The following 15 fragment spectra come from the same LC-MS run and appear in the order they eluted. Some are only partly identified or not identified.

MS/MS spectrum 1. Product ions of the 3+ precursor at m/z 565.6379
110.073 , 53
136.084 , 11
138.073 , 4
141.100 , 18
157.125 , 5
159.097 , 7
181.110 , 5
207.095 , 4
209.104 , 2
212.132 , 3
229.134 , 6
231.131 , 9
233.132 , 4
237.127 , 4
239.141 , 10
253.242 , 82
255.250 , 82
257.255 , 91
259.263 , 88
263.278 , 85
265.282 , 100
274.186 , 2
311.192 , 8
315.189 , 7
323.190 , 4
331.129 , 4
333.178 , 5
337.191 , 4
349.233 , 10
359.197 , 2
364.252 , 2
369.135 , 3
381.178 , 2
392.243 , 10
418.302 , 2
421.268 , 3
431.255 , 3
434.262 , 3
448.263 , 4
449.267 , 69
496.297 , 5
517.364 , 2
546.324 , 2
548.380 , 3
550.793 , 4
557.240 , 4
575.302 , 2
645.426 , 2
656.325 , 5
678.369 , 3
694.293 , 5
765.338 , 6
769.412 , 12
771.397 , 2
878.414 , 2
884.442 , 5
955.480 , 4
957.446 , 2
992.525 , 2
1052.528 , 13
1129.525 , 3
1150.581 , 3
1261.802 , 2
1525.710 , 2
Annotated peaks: {"Imm-H": 110.07, "a1": 364.25, "int C(cam)HA": 369.14, "int PPAD": 381.18, "b1": 392.24, "a2": 421.27, "b2-H2O": 431.26, "b2": 449.27, "y4": 496.30, "b3": 546.32, "int PADLC(cam)": 557.24, "y10 2+": 575.30, "y5": 656.33, "int PADLC(cam)H": 694.29, "y6": 769.41, "y7": 884.44, "y8": 955.48, "y9": 1052.53}
Potential peptides:
#1 (tmtpro)-SGPPPADLC(cam)HALR, probability 99%
Modifications: a TMTpro tag on the N-terminus and carbamidomethylation on C9; Chemical formula: C67[13C]7H120N20[15N]2O21S

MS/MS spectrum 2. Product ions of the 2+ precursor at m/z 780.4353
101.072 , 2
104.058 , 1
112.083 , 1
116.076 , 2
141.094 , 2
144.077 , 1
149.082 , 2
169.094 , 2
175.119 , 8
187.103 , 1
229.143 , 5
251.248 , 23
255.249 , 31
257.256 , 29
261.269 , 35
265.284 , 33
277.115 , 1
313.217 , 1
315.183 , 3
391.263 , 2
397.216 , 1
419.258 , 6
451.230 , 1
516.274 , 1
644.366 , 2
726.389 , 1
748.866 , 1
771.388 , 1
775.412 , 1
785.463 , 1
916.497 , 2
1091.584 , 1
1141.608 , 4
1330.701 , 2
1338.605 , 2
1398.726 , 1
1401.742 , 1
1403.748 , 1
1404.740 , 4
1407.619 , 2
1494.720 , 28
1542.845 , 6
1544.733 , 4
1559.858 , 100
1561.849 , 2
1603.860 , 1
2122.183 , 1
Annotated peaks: {"Imm-Q": 101.07, "y1": 175.12, "a1": 391.26, "b1": 419.26, "b3": 644.37, "b4": 775.41, "y6": 785.46, "y7": 916.50, "y9": 1141.61, "precursor": 1559.86}
Potential peptides:
#1 (tmtpro)-NPQMQQLIQR, probability 65%
#2 something else, probability 35%

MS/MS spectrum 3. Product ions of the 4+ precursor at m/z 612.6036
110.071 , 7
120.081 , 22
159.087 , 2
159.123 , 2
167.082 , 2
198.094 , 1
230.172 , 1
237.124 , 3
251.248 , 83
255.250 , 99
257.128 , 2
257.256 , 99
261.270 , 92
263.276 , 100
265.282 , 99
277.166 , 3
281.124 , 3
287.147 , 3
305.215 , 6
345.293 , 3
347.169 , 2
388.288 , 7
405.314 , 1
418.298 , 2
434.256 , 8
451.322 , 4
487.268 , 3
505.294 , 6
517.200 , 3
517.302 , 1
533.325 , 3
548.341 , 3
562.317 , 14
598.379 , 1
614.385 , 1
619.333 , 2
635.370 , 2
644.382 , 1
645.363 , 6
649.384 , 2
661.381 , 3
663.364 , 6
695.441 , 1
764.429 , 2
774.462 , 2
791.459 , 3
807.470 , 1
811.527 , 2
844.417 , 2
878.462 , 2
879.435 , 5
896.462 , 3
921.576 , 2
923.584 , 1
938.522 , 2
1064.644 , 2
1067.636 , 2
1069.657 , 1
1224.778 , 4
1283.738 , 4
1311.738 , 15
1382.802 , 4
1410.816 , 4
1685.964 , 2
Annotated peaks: {"Imm-F": 120.08, "tag ion": 305.22, "b1": 434.26, "y1": 451.32, "b2": 505.29, "b3": 562.32, "a4": 635.37, "b4-H2O": 645.36, "b4": 663.36, "y4": 791.46, "b6": 879.44, "y5": 938.52, "a7": 1283.74, "b7": 1311.74, "b8": 1410.82}
Potential peptides:
#1 (tmtpro)-EAGTTDK(tmtpro)VVFEQT(-h2o)K(tmtpro), probability 30%
#2 (tmtpro)-EAGTTDK(tmtpro)VVFE(-h2o)QTK(tmtpro), probability 10%
#3 something else, probability 60%
Same sequence; the site is what is uncertain.

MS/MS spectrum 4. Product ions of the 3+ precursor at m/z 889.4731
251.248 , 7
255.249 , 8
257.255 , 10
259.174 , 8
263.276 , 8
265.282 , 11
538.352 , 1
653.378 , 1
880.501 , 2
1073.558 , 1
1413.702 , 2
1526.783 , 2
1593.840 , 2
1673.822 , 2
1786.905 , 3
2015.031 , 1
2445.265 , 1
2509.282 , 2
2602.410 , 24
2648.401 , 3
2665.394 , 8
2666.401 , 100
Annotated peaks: {"y2": 538.35, "y3": 653.38, "y6": 880.50, "b7": 1073.56, "b11": 1413.70, "b12": 1526.78, "y13": 1593.84, "b13": 1673.82, "b14": 1786.91, "precursor": 2666.40}
Potential peptides:
#1 (tmtpro)-NRDPTGQPGGELM(ox)LGGIDSK(tmtpro), probability 90%
Modifications: a TMTpro tag on the N-terminus, oxidation on M13 and a TMTpro tag on K20; Chemical formula: C100[13C]14H190N28[15N]4O38S

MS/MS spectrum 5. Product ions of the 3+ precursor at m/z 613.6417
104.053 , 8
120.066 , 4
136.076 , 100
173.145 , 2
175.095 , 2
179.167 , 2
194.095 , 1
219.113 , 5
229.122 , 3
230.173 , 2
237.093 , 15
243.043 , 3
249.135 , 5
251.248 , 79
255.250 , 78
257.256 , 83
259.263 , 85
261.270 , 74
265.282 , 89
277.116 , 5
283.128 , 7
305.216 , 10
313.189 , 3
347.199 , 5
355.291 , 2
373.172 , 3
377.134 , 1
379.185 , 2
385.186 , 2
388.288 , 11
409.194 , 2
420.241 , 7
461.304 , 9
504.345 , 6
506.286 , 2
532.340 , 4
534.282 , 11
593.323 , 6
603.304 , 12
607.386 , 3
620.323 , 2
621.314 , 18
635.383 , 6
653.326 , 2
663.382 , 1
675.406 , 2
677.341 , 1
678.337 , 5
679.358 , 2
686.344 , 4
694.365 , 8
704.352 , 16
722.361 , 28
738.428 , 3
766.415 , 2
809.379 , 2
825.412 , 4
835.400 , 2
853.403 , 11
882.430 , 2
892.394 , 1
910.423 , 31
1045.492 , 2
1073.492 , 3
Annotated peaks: none made
Potential peptides: no confident match

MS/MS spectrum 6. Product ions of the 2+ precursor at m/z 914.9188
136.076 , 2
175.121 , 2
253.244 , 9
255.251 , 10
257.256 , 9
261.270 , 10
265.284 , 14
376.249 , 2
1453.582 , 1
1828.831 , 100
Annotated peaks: {"Imm-Y": 136.08, "y1": 175.12, "b1": 376.25, "y12": 1453.58, "precursor": 1828.83}
Potential peptides:
#1 (tmtpro)-APYSGC(cam)SMGEYFR, probability 60%
#2 something else, probability 40%

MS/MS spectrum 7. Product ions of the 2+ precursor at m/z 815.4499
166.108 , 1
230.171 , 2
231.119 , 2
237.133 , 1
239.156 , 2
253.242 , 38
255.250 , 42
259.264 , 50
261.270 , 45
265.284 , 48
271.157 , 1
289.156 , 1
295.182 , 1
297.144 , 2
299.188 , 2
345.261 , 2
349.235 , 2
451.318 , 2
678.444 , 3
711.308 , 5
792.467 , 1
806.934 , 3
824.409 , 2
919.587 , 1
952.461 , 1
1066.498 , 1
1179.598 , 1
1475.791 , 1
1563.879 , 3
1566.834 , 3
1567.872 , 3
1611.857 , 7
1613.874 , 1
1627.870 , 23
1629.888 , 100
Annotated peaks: {"y1": 451.32, "y3": 678.44, "b3": 711.31, "precursor-NH3 2+": 806.93, "b4": 824.41, "y5": 919.59, "b5": 952.46, "b6": 1066.50, "b7": 1179.60, "precursor": 1629.89}
Potential peptides:
#1 (tmtpro)-C(cam)MDLQNLK(tmtpro), probability 55%
#2 something else, probability 45%

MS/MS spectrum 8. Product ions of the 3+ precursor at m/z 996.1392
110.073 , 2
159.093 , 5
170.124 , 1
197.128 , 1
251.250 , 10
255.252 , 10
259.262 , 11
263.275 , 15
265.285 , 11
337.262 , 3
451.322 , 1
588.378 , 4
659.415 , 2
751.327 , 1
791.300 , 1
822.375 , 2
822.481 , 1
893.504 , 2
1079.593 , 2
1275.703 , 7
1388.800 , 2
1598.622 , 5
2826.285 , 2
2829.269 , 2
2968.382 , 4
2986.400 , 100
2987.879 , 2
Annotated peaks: {"Imm-H": 110.07, "Imm-W": 159.09, "y1": 451.32, "y2": 588.38, "y3": 659.42, "b4": 751.33, "b5": 822.38, "y4": 822.48, "y5": 893.50, "y6": 1079.59, "y8": 1275.70, "y9": 1388.80, "b13": 1598.62, "precursor": 2986.40}
Potential peptides:
#1 (tmtpro)-DC(cam)GNAGSC(cam)EGGNDLPVWAYAHK(tmtpro), probability 90%
Modifications: a TMTpro tag on the N-terminus, carbamidomethylation on C2, carbamidomethylation on C8 and a TMTpro tag on K22; Chemical formula: C115[13C]14H194N32[15N]4O41S2

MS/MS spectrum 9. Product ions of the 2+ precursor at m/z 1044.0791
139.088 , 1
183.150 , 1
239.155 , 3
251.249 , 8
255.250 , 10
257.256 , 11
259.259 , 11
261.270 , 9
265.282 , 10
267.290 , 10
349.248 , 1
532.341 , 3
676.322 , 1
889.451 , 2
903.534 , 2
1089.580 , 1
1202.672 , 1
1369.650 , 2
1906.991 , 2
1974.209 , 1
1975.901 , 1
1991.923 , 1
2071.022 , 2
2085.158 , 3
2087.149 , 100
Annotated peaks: {"b2": 532.34, "y8": 889.45, "precursor": 2087.15}
Potential peptides:
#1 (tmtpro)-QVPLVEIDGMPLTQSR, probability 60%
#2 something else, probability 40%

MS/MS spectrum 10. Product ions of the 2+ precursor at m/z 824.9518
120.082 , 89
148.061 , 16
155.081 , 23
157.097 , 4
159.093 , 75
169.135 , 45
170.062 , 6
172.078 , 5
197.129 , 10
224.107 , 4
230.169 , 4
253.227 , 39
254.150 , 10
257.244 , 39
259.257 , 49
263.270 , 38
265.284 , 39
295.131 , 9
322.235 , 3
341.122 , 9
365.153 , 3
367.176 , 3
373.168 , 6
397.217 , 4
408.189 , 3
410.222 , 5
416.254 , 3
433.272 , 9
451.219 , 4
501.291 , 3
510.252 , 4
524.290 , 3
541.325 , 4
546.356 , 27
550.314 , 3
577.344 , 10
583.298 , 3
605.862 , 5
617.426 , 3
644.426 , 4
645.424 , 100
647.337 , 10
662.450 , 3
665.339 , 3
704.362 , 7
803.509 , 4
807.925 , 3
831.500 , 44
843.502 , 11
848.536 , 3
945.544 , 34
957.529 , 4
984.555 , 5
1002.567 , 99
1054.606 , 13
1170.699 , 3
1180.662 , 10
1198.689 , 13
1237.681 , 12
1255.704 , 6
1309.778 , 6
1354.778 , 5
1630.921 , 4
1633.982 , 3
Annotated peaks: {"Imm-F": 120.08, "y1": 148.06, "int GP": 155.08, "int VG": 157.10, "Imm-W": 159.09, "int PV-CO": 169.14, "int PV": 197.13, "int GPV": 254.15, "y2": 295.13, "b1": 433.27, "y4": 451.22, "b2": 546.36, "a3": 617.43, "b3": 645.42, "y6": 647.34, "y7": 704.36, "a4": 803.51, "b4": 831.50, "b5": 945.54, "b6-H2O": 984.56, "b6": 1002.57, "a8": 1170.70, "b8-H2O": 1180.66, "b8": 1198.69, "b9-H2O": 1237.68, "b9": 1255.70, "b10": 1354.78}
Potential peptides:
#1 (tmtpro)-QIVWNGPVGVFE, probability 99%
Modifications: a TMTpro tag on the N-terminus; Chemical formula: C72[13C]7H118N16[15N]2O20

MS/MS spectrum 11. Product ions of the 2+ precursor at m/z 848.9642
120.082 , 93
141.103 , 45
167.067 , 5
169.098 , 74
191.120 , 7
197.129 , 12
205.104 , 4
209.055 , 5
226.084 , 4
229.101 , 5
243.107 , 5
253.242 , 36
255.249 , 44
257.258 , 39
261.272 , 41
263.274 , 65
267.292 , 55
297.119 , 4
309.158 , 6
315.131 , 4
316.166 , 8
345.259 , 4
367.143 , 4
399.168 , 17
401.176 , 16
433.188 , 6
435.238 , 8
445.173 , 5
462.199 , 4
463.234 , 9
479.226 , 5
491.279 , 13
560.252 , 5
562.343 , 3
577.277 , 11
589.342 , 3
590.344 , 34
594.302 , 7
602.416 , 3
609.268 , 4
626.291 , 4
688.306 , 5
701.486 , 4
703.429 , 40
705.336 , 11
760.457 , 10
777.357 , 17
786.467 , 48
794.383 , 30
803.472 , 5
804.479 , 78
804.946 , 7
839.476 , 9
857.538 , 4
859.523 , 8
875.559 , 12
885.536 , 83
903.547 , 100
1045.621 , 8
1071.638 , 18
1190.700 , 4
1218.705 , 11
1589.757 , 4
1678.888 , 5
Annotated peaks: {"Imm-F": 120.08, "int PA-CO": 141.10, "int PA": 169.10, "int VP": 197.13, "int NQ": 243.11, "y3-NH3": 315.13, "int PAF": 316.17, "y4-NH3": 462.20, "int PAFF": 463.23, "y4": 479.23, "b2": 491.28, "int PAFFN": 577.28, "b3": 590.34, "y5-NH3": 609.27, "y5": 626.29, "b4": 703.43, "int PAFFNQ": 705.34, "y7-NH3": 777.36, "b5-H2O": 786.47, "y7": 794.38, "b5": 804.48, "b6-H2O": 885.54, "b6": 903.55, "b8": 1071.64, "b9": 1218.71}
Potential peptides:
#1 (tmtpro)-DAVITVPAFFNQA, probability 99%
Modifications: a TMTpro tag on the N-terminus; Chemical formula: C73[13C]7H122N16[15N]2O22

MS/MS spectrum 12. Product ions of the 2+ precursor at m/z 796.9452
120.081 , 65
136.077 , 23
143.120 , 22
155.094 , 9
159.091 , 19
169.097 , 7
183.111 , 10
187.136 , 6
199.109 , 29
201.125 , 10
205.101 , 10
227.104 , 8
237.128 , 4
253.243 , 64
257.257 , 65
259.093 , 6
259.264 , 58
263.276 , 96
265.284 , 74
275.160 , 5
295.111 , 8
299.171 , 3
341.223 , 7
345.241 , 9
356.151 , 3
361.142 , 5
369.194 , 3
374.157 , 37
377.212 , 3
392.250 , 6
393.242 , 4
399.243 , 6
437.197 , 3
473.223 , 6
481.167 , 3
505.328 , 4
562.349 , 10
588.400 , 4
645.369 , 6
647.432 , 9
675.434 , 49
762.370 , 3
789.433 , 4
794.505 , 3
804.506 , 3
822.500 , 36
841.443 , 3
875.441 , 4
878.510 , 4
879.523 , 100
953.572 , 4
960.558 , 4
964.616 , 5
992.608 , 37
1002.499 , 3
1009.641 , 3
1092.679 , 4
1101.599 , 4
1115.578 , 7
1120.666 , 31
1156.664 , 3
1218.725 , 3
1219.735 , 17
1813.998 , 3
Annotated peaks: {"Imm-F": 120.08, "y2-H2O": 259.09, "int GIQ": 299.17, "y3": 374.16, "b1": 392.25, "y4": 473.22, "b2": 505.33, "b3": 562.35, "b4": 675.43, "a5": 794.51, "b5": 822.50, "b6": 879.52, "a7": 964.62, "b7": 992.61, "b8": 1120.67, "b9": 1219.74}
Potential peptides:
#1 (tmtpro)-SLGLFGIQVPEE, probability 99%
Modifications: a TMTpro tag on the N-terminus; Chemical formula: C67[13C]7H118N14[15N]2O22

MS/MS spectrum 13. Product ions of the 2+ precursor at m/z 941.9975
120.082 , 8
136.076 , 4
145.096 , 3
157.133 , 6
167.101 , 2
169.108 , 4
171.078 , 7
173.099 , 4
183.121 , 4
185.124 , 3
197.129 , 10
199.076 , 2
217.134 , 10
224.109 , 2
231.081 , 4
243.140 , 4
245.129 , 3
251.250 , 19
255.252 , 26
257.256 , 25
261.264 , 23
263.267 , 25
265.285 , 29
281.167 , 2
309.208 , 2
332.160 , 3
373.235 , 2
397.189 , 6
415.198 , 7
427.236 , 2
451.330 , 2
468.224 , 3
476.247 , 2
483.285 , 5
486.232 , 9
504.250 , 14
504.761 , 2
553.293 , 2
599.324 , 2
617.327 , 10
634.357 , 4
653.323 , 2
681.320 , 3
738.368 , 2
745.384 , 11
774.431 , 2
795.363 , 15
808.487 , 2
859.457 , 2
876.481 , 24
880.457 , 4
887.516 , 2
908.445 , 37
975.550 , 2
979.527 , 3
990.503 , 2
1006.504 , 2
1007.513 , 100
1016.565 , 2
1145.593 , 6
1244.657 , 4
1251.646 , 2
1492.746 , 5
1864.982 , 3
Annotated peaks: {"Imm-F": 120.08, "int PFS": 332.16, "int PFSTAL": 617.33, "a3": 653.32, "b3": 681.32, "b4": 795.36, "y8-NH3": 859.46, "y8": 876.48, "a5": 880.46, "b5": 908.45, "y9": 975.55, "b6": 1007.51, "b8": 1251.65, "b11-H2O": 1492.75}
Potential peptides:
#1 (tmtpro)-SC(cam)ENLVPFSTALQL, probability 80%
#2 something else, probability 20%

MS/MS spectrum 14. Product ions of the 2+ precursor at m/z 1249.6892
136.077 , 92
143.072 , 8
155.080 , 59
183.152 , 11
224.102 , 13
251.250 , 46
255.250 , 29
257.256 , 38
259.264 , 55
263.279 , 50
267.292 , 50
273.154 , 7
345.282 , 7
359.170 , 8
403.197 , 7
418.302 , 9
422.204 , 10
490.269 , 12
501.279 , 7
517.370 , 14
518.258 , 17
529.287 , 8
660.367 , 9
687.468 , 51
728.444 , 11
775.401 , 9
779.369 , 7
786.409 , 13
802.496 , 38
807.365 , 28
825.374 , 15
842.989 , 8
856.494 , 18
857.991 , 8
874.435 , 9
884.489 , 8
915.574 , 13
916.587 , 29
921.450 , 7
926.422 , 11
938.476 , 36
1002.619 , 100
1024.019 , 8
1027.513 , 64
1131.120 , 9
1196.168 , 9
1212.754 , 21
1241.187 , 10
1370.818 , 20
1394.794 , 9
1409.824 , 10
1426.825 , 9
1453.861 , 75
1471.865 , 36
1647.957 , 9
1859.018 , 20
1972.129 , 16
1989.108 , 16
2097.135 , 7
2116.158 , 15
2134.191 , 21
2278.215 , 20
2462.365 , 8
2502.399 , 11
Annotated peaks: {"Imm-Y": 136.08, "int PG": 155.08, "b1": 418.30, "b2": 517.37, "int PGSYI": 518.26, "b4": 687.47, "y7": 786.41, "b5": 802.50, "b6": 915.57, "b7": 1002.62, "y10": 1027.51, "b9": 1212.75, "precursor-NH3 2+": 1241.19, "b11": 1370.82, "b12-H2O": 1453.86, "b12": 1471.87, "b17": 1989.11, "b20-H2O": 2278.22}
Potential peptides:
#1 (tmtpro)-LVAVDISPIGTTPGSYIGSYIA, probability 99%
Modifications: a TMTpro tag on the N-terminus; Chemical formula: C109[13C]7H185N23[15N]2O35

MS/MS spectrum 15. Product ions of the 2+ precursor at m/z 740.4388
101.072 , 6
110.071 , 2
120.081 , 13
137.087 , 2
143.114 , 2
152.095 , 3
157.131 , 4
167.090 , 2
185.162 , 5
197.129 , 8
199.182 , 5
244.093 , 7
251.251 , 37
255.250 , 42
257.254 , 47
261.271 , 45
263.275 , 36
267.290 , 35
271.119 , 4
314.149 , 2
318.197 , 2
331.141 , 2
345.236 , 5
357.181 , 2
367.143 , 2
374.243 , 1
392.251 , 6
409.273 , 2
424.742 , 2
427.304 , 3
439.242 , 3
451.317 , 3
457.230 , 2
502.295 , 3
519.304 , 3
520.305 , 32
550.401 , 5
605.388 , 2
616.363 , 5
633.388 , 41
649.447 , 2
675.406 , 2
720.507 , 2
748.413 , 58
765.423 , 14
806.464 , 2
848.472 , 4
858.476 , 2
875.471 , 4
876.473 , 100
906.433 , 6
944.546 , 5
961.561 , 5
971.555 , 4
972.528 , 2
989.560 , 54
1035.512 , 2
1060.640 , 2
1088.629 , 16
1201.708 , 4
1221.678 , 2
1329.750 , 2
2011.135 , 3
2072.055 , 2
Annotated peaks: {"Imm-Q": 101.07, "Imm-F": 120.08, "int DQ": 244.09, "y3-H2O": 374.24, "b1": 392.25, "b2-H2O": 502.30, "b2": 520.31, "a3": 605.39, "b3-NH3": 616.36, "b3": 633.39, "b4": 748.41, "b5": 876.47, "a6": 961.56, "b6-H2O": 971.56, "b6-NH3": 972.53, "b6": 989.56, "b7": 1088.63, "b8": 1201.71}
Potential peptides:
#1 (tmtpro)-SQIDQLVLIF, probability 99%
Modifications: a TMTpro tag on the N-terminus; Chemical formula: C63[13C]7H115N13[15N]2O19

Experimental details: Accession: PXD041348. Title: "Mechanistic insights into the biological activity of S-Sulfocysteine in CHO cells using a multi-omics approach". Material from Cricetulus griseus was analysed. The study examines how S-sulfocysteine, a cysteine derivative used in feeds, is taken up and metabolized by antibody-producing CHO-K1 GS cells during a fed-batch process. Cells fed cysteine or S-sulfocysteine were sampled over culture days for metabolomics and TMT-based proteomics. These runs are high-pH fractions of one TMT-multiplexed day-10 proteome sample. Recorded for this sample: run type: fraction series; strain: CHO-K1 GS; material: cells; extract: tryptic peptides, high pH reversed-phase fraction; fraction: fraction 3. Protein digestion was performed with trypsin. The instrument was timsTOF Pro.